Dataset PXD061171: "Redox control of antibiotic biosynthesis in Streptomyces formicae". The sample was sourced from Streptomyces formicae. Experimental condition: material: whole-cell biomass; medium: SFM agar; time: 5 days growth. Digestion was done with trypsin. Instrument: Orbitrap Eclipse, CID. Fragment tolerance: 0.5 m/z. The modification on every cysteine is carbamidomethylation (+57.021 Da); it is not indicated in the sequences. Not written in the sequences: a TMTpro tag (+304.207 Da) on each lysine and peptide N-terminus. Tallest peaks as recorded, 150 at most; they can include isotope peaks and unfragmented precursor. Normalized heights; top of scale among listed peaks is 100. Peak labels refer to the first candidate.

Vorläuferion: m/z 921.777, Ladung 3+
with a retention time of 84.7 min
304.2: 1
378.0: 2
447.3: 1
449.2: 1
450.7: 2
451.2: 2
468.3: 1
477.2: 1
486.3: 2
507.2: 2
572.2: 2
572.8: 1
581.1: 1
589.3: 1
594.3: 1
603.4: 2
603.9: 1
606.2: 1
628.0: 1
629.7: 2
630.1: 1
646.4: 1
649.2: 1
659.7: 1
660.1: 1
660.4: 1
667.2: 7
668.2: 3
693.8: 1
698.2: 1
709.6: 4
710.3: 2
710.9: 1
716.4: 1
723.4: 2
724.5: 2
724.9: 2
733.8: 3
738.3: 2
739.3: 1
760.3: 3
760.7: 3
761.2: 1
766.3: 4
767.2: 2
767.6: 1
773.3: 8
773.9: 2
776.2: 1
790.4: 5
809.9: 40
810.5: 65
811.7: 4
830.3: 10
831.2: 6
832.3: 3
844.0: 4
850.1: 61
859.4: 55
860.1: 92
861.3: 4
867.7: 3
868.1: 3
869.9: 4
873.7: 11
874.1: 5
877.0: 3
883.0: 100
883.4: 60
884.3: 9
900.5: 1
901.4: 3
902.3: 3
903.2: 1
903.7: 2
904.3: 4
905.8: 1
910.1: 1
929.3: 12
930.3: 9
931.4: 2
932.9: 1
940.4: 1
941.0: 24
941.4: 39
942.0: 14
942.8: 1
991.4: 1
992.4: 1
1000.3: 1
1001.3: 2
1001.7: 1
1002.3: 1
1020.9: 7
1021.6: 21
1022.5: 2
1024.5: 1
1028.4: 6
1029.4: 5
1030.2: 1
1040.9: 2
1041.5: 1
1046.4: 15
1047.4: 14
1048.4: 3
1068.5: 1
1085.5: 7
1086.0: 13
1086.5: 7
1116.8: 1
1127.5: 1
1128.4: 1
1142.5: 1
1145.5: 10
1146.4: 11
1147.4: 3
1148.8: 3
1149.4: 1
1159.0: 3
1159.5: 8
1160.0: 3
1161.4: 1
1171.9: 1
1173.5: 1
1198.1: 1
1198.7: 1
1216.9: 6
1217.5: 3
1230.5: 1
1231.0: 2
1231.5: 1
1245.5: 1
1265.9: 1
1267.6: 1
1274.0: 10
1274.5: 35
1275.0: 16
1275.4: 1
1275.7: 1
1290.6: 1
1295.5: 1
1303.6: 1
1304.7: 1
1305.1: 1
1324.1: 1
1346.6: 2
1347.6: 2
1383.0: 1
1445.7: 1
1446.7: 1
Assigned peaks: 883.4 [y7], 1046.4 [y8 +Y], 1145.5 [y9 +V], 809.9 [b9^2], 859.4 [b10^2 +V], 941.4 [b11^2 +Y], 1020.9 [b12^2 +C], 1086.0 [b13^2 +E], 1159.5 [b14^2 +F], 1274.5 [b16^2 +DD], 1028.4 [y8-H2O], 884.3 [y7+i], 1029.4 [y8-H2O+i]
Likeliest peptide: YKAGDDCTVVYCEFDDVV [high, 99%]
Elemental formula: C109[13C]14H185N23[15N]4O40S2
Calculated monoisotopic mass: 2762.3065 Da
Protein match: Uncharacterized protein (KY5_0694c, A0A291Q287)
Position in protein: 259-276
Species: Streptomyces formicae
Residues the ladder does not order: Y1-V9